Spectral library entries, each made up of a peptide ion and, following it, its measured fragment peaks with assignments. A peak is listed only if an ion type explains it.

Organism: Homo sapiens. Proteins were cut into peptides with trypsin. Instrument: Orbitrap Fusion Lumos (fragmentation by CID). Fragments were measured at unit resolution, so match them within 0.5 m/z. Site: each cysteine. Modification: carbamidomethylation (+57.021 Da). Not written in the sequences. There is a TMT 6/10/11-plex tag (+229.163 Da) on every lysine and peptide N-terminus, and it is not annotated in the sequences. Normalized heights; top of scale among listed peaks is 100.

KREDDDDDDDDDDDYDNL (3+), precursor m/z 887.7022
• 494.2,8% (b4 2+)
• 551.9,9% (b5 2+)
• 609.5,9% (b6 2+)
• 666.9,12% (b7 2+)
• 675.3,10% (b13 3+)
• 713.5,12% (b14 3+)
• 724.5,7% (b8 2+)
• 782.1,14% (b9 2+)
• 806.3,49% (b16 3+)
• 844.4,100% (a3 or b17 3+)
• 872.7,2% (b3)
• 897.1,5% (b11 2+)
• 945.5,3% (b12-H2O 2+)
• 954.5,14% (b12 2+)
• 1012.3,16% (b13 2+)
• 1069.6,24% (b14 2+)
• 1099.4,2% (y9)
• 1151.2,13% (b15 2+)
• 1208.7,14% (b16 2+)
• 1265.8,9% (b17 2+)
Reliability: 0.99